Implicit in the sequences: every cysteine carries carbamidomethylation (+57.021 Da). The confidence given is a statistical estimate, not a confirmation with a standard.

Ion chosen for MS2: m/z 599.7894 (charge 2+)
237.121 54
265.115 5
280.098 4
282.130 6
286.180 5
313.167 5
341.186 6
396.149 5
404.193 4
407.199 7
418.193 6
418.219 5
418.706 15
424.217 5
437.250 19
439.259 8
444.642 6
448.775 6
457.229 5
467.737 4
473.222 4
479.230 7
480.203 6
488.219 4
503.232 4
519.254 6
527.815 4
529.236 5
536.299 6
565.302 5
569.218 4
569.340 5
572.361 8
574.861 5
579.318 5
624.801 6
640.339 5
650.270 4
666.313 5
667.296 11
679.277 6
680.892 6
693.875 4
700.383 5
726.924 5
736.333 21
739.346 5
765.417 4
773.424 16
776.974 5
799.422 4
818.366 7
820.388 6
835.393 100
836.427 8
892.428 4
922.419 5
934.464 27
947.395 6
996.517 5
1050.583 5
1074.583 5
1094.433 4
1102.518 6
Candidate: TYVPADDYRV
Chance of being right: 45%
Neutral mass: 1197.564 Da
Matched peaks: 437.25 [y3] | 667.30 [y5] | 835.39 [y7] | 418.19 [y7^2] | 934.46 [y8] | 467.74 [y8^2] | 265.12 [b2] | 650.27 [y5-NH3] | 818.37 [y7-NH3] | 237.12 [a2]

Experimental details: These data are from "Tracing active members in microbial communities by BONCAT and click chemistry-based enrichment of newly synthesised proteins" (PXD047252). Organisms in this study: Saccharomyces cerevisiae and Escherichia coli str. K-12 substr. W3110. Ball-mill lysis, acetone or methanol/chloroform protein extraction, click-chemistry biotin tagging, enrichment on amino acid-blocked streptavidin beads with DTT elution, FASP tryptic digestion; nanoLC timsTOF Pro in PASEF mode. Conditions of this sample: extract: newly synthesised protein eluate (amino acid-blocked streptavidin beads). The protease used was trypsin. Instrument | Bruker Daltonics timsTOF series.